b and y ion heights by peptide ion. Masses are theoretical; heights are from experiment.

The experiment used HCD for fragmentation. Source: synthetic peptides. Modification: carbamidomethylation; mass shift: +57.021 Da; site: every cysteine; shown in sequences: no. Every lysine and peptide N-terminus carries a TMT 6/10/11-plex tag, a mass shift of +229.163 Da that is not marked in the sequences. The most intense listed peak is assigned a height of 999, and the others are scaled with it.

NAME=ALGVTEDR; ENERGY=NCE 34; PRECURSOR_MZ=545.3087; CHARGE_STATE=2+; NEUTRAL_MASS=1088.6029
mz | Int. | Ion
:-: | :-: | :-:
175.119 | 999 | y1
290.146 | 809 | y2
915.498 | 450 | b7
800.472 | 380 | b6
570.381 | 340 | b4
301.207 | 250 | b1
671.429 | 180 | b5
414.291 | 170 | b2
471.313 | 160 | b3
789.410 | 150 | y7
676.326 | 140 | y6
520.236 | 50 | y4
419.188 | 20 | y3
619.305 | 10 | y5

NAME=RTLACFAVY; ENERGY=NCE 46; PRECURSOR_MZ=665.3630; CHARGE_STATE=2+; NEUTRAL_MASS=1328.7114
mz | Int. | Ion
:-: | :-: | :-:
416.239 | 999 | b5^2
671.440 | 390 | b4
182.081 | 380 | y1
831.471 | 330 | b5
978.539 | 260 | b6
489.773 | 220 | b6^2
336.224 | 210 | b4^2
600.403 | 170 | b3
386.271 | 160 | b1
1049.576 | 80 | b7
281.150 | 70 | y2
487.319 | 60 | b2
525.292 | 60 | b7^2

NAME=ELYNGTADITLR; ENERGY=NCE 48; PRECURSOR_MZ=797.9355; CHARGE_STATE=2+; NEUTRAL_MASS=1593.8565
mz | Int. | Ion
:-: | :-: | :-:
359.213 | 999 | b1
175.119 | 649 | y1
472.297 | 410 | b2
502.335 | 380 | y4
635.360 | 170 | b3
288.203 | 100 | y2
749.403 | 80 | b4
806.425 | 80 | b5
389.251 | 70 | y3
1093.536 | 60 | b8
617.362 | 30 | y5
688.399 | 20 | y6
907.472 | 20 | b6
1236.658 | 10 | y11

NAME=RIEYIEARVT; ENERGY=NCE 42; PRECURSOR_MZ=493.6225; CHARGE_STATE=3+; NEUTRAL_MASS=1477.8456
mz | Int. | Ion
:-: | :-: | :-:
517.298 | 999 | b6^2
314.703 | 639 | b3^2
575.315 | 629 | y5
446.272 | 460 | y4
552.816 | 340 | b7^2
396.234 | 320 | b4^2
688.399 | 320 | y6
452.776 | 300 | b5^2
193.639 | 230 | b1^2
851.462 | 230 | y7
791.461 | 210 | b4
628.398 | 160 | b3
1033.588 | 150 | b6
120.066 | 110 | y1
980.505 | 100 | y8
386.271 | 90 | b1
904.545 | 80 | b5
219.134 | 60 | y2
1104.625 | 60 | b7
1093.589 | 50 | y9
250.181 | 40 | b2^2
630.867 | 40 | b8^2

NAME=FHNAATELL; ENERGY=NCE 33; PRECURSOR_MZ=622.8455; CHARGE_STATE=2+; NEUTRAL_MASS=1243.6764
mz | Int. | Ion
:-: | :-: | :-:
500.756 | 999 | b7^2
350.192 | 814 | b4^2
385.711 | 679 | b5^2
436.235 | 432 | b6^2
770.415 | 247 | b5
245.186 | 185 | y2
699.378 | 185 | b4
1000.505 | 173 | b7
514.298 | 111 | b2
557.298 | 111 | b8^2
628.340 | 99 | b3
871.462 | 74 | b6
132.102 | 62 | y1
377.239 | 37 | b1
1113.589 | 12 | b8

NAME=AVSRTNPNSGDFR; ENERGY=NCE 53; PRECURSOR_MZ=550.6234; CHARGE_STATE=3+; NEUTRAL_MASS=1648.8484
mz | Int. | Ion
:-: | :-: | :-:
322.187 | 999 | y2
175.119 | 919 | y1
301.207 | 574 | b1
400.276 | 368 | b2
487.308 | 172 | b3
429.753 | 149 | b6^2
581.268 | 92 | y5
792.363 | 92 | y7
695.311 | 69 | y6
535.301 | 57 | b8^2
494.236 | 46 | y4
437.214 | 34 | y3
582.281 | 34 | y10^2
372.732 | 11 | b5^2
478.280 | 11 | b7^2

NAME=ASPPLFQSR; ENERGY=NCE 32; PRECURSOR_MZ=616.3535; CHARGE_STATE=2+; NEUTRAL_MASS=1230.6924
mz | Int. | Ion
:-: | :-: | :-:
844.468 | 999 | y7
388.239 | 969 | b2
695.429 | 819 | b5
301.207 | 759 | b1
931.500 | 589 | y8
175.119 | 500 | y1
842.497 | 430 | b6
747.415 | 230 | y6
1057.588 | 190 | b8
970.556 | 170 | b7
262.151 | 80 | y2
422.737 | 70 | y7^2
485.292 | 60 | b3
537.278 | 60 | y4
390.210 | 50 | y3
650.362 | 40 | y5

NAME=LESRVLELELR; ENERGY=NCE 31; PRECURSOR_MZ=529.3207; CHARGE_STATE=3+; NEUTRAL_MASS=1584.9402
mz | Int. | Ion
:-: | :-: | :-:
530.330 | 999 | y4
649.880 | 679 | b9^2
288.203 | 430 | y2
557.833 | 340 | y9^2
472.297 | 200 | b2
715.430 | 170 | b4
175.119 | 120 | y1
528.816 | 110 | b7^2
358.219 | 80 | b4^2
585.358 | 80 | b8^2
706.422 | 80 | b10^2
659.372 | 70 | y5
772.456 | 70 | y6
871.525 | 50 | y7
343.254 | 30 | b1
514.317 | 30 | y8^2
559.329 | 30 | b3
417.246 | 20 | y3
622.354 | 20 | y10^2
407.753 | 10 | b5^2
464.295 | 10 | b6^2

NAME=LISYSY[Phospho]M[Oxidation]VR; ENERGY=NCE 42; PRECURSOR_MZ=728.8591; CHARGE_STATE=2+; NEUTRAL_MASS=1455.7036
mz | Int. | Ion
:-: | :-: | :-:
343.254 | 999 | b1
175.119 | 789 | y1
456.338 | 460 | b2
543.370 | 360 | b3
793.466 | 290 | b5
706.434 | 270 | b4
274.187 | 210 | y2
1036.495 | 90 | b6

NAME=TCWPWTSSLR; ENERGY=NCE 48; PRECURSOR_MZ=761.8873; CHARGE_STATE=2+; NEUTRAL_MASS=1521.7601
mz | Int. | Ion
:-: | :-: | :-:
491.249 | 999 | b2
175.119 | 839 | y1
331.218 | 609 | b1
677.328 | 420 | b3
288.203 | 120 | y2
846.447 | 120 | y7
462.267 | 100 | y4
375.235 | 80 | y3
563.315 | 70 | y5
749.394 | 40 | y6
1032.526 | 30 | y8
960.460 | 20 | b5
1192.557 | 20 | y9